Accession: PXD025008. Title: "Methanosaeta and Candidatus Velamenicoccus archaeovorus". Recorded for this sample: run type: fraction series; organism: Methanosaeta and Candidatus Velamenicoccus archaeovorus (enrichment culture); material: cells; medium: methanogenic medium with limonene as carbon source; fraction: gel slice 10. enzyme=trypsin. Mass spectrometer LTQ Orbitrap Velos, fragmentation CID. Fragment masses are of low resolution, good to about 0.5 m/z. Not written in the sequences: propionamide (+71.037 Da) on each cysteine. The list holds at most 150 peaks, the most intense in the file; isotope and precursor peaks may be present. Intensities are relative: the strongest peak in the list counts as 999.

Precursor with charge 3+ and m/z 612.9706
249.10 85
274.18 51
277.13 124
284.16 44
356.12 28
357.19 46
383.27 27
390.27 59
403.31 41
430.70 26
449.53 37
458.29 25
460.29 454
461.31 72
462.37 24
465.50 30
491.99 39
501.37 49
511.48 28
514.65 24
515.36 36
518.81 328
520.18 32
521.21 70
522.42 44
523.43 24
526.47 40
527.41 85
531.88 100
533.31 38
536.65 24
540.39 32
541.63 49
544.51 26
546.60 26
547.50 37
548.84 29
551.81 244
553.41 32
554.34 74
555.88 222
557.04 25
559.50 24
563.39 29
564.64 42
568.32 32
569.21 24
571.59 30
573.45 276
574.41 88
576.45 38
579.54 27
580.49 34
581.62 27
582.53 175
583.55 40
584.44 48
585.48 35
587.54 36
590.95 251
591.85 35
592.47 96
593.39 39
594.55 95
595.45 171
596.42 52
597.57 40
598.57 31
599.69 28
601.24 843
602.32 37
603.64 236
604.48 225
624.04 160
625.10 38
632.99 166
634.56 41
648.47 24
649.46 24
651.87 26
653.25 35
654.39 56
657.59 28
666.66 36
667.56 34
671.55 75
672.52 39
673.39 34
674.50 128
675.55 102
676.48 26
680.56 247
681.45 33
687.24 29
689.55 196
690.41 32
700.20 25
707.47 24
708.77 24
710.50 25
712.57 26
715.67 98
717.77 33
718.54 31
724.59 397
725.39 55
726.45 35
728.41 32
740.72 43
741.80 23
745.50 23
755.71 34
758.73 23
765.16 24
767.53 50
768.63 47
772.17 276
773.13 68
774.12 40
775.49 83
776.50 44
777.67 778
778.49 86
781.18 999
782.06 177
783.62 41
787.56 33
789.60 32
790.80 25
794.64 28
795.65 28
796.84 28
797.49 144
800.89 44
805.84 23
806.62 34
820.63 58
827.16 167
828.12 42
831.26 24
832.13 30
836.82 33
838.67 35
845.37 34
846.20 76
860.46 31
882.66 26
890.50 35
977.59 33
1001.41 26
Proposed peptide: FEIGREQSDTTIGEVR [0.90]
Mods: none | Theoretical neutral mass: 1835.9014 Da | Matched intensity: 34% | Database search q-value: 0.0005
Identified fragments:
249.10 a2
277.13 b2
390.27 b3
403.31 y3
460.29 y4
461.31 y4 iso1
531.88 b9²⁺
573.45 y5
574.41 y5 iso1
582.53 b10²⁺
624.04 b11-H2O²⁺
632.99 b11²⁺
674.50 y6
680.56 b12-H2O²⁺
689.55 b12²⁺
724.59 y13²⁺
772.17 y14-H2O²⁺
775.49 y7
776.50 y7 iso1
781.18 y14²⁺
977.59 y9